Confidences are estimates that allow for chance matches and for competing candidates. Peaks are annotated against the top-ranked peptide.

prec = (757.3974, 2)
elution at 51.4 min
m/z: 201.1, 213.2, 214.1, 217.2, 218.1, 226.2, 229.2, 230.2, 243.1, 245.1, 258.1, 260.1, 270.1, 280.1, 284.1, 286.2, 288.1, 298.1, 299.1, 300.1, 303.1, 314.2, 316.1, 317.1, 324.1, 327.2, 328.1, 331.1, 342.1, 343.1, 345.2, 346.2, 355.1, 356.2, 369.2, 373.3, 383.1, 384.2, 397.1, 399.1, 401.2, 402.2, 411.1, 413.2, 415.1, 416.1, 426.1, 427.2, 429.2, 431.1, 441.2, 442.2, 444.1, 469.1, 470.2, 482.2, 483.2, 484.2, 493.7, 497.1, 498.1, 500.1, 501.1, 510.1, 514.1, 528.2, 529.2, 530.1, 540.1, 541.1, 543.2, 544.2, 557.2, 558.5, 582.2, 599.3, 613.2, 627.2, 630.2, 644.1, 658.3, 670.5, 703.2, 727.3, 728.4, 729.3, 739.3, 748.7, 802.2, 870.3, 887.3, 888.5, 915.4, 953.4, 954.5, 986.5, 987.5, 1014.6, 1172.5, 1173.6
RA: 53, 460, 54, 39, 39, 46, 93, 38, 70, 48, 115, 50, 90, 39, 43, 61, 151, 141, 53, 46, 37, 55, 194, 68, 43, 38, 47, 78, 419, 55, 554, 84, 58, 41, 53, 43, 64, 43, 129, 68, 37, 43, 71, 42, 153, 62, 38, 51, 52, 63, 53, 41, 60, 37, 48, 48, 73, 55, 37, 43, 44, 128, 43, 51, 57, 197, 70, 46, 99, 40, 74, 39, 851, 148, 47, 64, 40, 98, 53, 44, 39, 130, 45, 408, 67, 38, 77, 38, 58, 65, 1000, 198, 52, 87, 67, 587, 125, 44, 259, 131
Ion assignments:
b2	213.2
y2-H2O	270.1
y2	288.1
a3	314.2
b3-H2O	324.1
y3-NH3	328.1
b3	342.1
y3	345.2
a4	500.1
b4-H2O	510.1
b4	528.2
b4 13C	529.2
y5	557.2
a5	599.3
b5	627.2
y7	727.3
y7 13C	728.4
y8	887.3
y8 13C	888.5
y9	986.5
y9 13C	987.5
y10	1172.5
y10 13C	1173.6
Peptide matches: {"LVEWVC(cam)GIPDGLR": 0.99}
Molecular formula: C68H108N18O19S
Calculated monoisotopic mass: 1512.7759 Da
Error: +2.9 ppm
Explained intensity: 56%
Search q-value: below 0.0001
From protein: Asparagine synthetase [glutamine-hydrolyzing] 2 (asnH, P42113)
Position in protein: 492-504
Species: Bacillus subtilis
Neutral mass: 1512.780 Da

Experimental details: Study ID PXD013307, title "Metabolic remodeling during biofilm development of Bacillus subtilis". The sample was taken from Bacillus subtilis subsp. subtilis NCIB 3610 = ATCC 6051 = DSM 10. Conditions of this sample: strain: NCIB 3610; material: pellicle biofilm cells; time: 28 h. The digestion used trypsin. Fragmentation: HCD. MS2 resolution: low (0.5 m/z tolerance).